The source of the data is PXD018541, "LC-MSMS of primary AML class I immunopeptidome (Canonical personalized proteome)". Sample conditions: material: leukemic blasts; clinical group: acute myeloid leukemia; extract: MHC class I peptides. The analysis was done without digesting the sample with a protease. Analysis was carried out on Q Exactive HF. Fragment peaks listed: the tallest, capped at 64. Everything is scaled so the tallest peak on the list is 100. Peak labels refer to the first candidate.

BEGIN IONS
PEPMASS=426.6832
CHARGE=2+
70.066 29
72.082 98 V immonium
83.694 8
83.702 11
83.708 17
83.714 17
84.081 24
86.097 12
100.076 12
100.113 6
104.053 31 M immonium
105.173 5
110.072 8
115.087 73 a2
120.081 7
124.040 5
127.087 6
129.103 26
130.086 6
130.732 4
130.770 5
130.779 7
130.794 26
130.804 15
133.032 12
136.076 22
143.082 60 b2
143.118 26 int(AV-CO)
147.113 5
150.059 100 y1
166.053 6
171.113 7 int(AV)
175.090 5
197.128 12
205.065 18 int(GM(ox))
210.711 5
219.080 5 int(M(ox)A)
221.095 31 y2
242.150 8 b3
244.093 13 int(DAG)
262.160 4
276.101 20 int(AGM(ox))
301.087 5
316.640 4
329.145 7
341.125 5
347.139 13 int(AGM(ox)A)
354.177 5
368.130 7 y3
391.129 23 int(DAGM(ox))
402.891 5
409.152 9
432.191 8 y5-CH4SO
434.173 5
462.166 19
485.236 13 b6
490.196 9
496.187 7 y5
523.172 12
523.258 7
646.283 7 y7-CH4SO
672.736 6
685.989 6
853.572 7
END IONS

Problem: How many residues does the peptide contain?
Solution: The peptide is 9 residues long.

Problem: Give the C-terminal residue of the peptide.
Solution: Methionine, i.e. M.

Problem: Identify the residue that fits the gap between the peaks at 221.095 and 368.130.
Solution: For a gap of 147.035, the match is methionine (M) with oxidation, with residue mass 147.035.

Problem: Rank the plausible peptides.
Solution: AAVDAGM(ox)AM
Confidence: 0.99